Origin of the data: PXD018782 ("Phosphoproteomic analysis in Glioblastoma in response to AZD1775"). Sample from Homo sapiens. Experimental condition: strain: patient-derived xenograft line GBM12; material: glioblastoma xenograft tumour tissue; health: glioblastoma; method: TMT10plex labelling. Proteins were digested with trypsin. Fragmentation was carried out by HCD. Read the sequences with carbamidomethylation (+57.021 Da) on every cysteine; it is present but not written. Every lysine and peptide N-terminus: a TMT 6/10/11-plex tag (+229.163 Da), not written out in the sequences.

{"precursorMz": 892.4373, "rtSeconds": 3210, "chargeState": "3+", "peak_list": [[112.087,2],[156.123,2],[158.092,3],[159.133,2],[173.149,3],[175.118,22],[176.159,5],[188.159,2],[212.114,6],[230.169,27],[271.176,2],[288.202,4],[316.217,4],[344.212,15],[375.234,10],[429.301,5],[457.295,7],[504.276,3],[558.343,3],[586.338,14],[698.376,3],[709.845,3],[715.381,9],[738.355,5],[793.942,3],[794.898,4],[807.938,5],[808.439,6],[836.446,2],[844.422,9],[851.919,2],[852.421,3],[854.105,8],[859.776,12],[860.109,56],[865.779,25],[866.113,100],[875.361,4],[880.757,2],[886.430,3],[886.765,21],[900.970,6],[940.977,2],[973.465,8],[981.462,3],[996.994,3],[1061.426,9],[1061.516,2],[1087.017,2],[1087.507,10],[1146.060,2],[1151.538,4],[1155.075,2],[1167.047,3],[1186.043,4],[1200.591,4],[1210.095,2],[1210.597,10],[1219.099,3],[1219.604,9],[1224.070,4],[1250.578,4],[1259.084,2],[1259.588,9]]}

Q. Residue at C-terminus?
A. R = arginine.

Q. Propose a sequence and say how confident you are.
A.
#1 NLEEEENLGKGEY[Phospho]QESLR [0.99]

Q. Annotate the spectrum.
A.
* 230.169 = tag ion
* 175.118 = y1
* 886.765 = p-NH3+++
* 344.212 = b1
* 586.338 = b3
* 859.776 = p-H3PO4+++
* 375.234 = y3
* 1087.507 = b7
* 715.381 = b4
* 1061.426 = y8
* 844.422 = b5
* 973.465 = b6
* 457.295 = b2
* 808.439 = b10++ isotope
* 900.970 = b12++
* 807.938 = b10++
* 429.301 = a2
* 738.355 = y10++
* 288.202 = y2
* 316.217 = a1
* 1186.043 = b16-NH3++
* 1200.591 = b8
* 794.898 = y11++
* 875.361 = y6
* 852.421 = y12++ isotope
* 158.092 = y1-NH3
* 504.276 = y4
* 886.430 = p-H2O+++
* 709.845 = y9++
* 558.343 = a3
* 836.446 = b11++
* 271.176 = y2-NH3
* 112.087 = Imm-R-NH3
* 851.919 = y12++